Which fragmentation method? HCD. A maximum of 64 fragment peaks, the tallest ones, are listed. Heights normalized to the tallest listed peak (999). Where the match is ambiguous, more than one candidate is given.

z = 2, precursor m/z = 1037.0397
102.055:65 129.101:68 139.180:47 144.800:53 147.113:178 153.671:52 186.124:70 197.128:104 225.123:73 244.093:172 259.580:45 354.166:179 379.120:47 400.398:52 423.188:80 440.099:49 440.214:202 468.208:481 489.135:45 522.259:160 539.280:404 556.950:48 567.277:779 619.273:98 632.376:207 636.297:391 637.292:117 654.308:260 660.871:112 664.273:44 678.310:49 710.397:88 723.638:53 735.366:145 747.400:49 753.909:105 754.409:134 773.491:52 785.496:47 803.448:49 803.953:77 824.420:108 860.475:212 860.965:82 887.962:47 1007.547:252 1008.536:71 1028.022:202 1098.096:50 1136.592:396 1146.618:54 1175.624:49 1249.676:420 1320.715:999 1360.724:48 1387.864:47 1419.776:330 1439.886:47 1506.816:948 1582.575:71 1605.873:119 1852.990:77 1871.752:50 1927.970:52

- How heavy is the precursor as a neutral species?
  That works out to 2072.065 Da: (m/z − 1.00728) × 2.

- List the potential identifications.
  {"[-17.0265]-QLENVSVALEFLDRESIK": "99%"}

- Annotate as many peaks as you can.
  {"147.113": "y1", "632.376": "y5", "747.400": "y6", "860.475": "y7", "1007.547": "y8", "1136.592": "y9", "1249.676": "y10", "1320.715": "y11", "660.871": "y11++", "1419.776": "y12", "710.397": "y12++", "1506.816": "y13", "753.909": "y13++", "1605.873": "y14", "803.448": "y14++", "225.123": "b2", "354.166": "b3", "468.208": "b4", "567.277": "b5", "654.308": "b6", "824.420": "b8", "129.101": "y1-H2O", "636.297": "b6-H2O", "637.292": "b6-NH3", "735.366": "b7-H2O", "197.128": "a2", "440.214": "a4", "539.280": "a5", "244.093": "EN internal", "102.055": "immonium E", "754.409": "y13++ M+1", "803.953": "y14++ M+1"}

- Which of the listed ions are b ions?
  b2, b3, b4, b5, b6 and b8.

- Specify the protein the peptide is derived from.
  Filamin-A (FLNA, P21333), residues 103 to 120; number of other genes with the same peptide: 1.

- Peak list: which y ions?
  y1, y5, y6, y7, y8, y9, y10, y11, y12, y13 and y14.